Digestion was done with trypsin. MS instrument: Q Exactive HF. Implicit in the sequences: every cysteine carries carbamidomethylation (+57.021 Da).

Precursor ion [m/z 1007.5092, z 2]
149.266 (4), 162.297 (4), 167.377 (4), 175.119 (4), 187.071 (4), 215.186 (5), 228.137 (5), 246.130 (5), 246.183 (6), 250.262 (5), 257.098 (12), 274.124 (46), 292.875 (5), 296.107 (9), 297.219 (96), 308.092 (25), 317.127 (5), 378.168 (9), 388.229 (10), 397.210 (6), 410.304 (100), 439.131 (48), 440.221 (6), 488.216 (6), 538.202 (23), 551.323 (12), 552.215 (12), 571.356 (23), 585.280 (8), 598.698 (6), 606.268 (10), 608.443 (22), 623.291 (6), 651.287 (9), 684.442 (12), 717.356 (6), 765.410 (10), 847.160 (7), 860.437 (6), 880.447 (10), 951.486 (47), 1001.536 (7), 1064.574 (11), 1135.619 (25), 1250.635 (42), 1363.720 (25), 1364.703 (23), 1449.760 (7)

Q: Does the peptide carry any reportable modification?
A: Modifications to report: none.

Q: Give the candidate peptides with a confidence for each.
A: ICYDVLDALADDVSAFVK
Confidence: 90%

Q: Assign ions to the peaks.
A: 439.131 -> internal-CYD; 951.486 -> y9; 274.124 -> b2; 1250.635 -> y12; 1363.720 -> y13; 538.202 -> internal-CYDV; 551.323 -> y5; 552.215 -> b4; 1064.574 -> y10; 880.447 -> y8; 651.287 -> b5; 378.168 -> internal-YDV; 623.291 -> a5; 246.183 -> y2; 246.130 -> a2

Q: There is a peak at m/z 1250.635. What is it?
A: The ion y12 accounts for m/z 1250.635: the last 12 residues (DALADDVSAFVK), charge 1+.

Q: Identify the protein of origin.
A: Acid methyltransferase, putative (IscW_ISCW000145, B7P2U5, Ixodes scapularis), residues 42 to 59; it is shared, with other genes numbering 1.

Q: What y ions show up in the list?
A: y2, y5, y8, y9, y10, y12 and y13.

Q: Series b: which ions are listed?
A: b2, b4 and b5.